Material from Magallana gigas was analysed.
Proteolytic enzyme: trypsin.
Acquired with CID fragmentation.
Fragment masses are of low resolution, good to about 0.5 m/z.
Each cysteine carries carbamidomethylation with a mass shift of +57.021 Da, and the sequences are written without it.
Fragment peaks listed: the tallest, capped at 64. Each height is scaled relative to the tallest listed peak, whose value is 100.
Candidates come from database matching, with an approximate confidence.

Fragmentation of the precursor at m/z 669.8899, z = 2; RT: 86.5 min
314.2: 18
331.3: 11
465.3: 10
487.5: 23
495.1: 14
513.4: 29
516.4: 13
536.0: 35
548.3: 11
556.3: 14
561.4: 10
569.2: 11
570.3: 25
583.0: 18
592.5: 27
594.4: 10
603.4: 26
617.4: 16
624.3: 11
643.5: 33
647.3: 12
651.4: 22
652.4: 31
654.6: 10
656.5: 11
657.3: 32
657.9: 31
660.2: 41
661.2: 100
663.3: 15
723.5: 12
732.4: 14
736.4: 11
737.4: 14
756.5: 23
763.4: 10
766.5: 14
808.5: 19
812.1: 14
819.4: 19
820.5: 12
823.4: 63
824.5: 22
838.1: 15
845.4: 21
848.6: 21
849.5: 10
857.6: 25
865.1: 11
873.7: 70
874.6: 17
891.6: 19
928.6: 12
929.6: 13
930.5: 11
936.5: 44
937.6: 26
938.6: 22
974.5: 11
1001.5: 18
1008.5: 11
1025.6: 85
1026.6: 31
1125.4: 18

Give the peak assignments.
y3 (331.3) | y6 (643.5) | y7 (756.5) | y8 (857.6) | y9 (928.6) | y10 (1025.6) | y10^2 (513.4) | y11^2 (570.3) | b4 (314.2) | b11 (1008.5) | b6-17 (465.3) | precursor-18^2 (661.2) | y10 13C (1026.6)

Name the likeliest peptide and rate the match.
AGANPATIQAILAK (near certain)

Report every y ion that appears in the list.
y3, y6, y7, y8, y9, y10 and y11.

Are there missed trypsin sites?
None.